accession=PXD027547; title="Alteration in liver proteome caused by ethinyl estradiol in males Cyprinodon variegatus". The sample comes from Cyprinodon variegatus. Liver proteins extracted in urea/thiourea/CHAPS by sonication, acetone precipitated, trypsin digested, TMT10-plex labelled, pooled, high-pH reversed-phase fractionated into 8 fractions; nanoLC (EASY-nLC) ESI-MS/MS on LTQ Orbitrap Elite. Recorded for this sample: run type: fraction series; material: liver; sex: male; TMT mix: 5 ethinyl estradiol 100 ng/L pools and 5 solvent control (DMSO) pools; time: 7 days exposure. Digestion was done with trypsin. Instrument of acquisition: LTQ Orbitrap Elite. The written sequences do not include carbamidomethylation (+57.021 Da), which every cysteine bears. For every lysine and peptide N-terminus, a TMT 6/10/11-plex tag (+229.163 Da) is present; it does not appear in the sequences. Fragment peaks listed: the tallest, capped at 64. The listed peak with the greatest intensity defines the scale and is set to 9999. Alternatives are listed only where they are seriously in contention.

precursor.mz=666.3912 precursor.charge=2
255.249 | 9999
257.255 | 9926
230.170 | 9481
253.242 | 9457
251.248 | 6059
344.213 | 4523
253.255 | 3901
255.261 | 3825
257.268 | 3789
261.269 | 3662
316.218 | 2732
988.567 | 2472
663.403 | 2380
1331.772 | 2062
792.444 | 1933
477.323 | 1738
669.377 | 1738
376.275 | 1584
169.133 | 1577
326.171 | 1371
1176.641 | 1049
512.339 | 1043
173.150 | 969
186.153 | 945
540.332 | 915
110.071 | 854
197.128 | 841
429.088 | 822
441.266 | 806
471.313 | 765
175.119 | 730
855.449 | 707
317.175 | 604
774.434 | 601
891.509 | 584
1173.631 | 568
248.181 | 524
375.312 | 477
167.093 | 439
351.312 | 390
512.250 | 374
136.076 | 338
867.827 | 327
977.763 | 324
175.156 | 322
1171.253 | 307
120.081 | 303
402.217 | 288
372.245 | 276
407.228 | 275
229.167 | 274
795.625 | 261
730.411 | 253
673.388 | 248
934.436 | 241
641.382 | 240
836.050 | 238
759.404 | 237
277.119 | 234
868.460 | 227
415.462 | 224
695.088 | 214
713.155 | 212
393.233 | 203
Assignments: whole tag = 230.170, a1 = 316.218, int PVE = 326.171, b1 = 344.213, y1 = 376.275, b2 = 441.266, y2 = 477.323, int PVEW = 512.250, a3 = 512.339, b3 = 540.332, a4 = 641.382, y3 = 663.403, b4 = 669.377, y4-H2O = 774.434, y4 = 792.444, b5 = 855.449, y5 = 891.509, y6 = 988.567, p = 1331.772
Possible sequences:
#1 NPVEWTK	0.99
Mods: only the fixed ones | Share of listed intensity explained: 35% | Cleavages seen: 6 of 6 | Peptide ends: one end was not made by the enzyme | Stretches of unproven order: none